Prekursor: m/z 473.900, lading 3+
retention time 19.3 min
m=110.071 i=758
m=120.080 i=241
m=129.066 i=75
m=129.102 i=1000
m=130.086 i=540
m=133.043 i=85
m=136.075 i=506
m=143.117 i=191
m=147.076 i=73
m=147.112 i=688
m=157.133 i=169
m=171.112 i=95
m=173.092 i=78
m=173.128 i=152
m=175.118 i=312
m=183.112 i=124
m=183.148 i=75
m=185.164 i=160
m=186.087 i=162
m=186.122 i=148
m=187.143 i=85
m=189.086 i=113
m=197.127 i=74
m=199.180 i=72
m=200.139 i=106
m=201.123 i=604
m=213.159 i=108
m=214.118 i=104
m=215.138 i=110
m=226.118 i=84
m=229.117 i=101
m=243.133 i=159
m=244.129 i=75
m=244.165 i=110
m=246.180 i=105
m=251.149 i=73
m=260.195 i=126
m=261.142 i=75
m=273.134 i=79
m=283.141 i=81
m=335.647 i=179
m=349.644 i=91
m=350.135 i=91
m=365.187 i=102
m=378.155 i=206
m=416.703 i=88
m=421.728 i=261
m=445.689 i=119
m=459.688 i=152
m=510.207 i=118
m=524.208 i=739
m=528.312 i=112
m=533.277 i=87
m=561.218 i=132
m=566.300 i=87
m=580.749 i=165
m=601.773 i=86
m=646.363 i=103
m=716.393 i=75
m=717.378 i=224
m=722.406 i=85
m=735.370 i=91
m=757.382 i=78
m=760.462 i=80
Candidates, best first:
* SRDDSHGYELIK - 0.99
Monoisotopic mass: 1418.6790 Da
Bond coverage: 7 of 11
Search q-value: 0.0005
Precursor neutral mass: 1418.678 Da
Stretches of unproven order: S1-S5
Peak annotations:
110.071,immonium H
129.102,y1-18
130.086,y1-17
136.075,immonium Y
147.112,y1
187.143,y3^2
260.195,y2
349.644,b6^2
350.135,internal-GYE
378.155,b7^2
459.688,b8^2
524.208,b9^2
561.218,b5
580.749,b10^2
722.406,y6

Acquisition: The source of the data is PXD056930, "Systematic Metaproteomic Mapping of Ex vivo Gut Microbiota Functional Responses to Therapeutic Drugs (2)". Recorded for this sample: organism: human gut metagenome; material: feces (ex vivo cultured gut microbiota). The proteins were cleaved with trypsin. MS2 spectra: HCD, acquired on Orbitrap Exploris 480.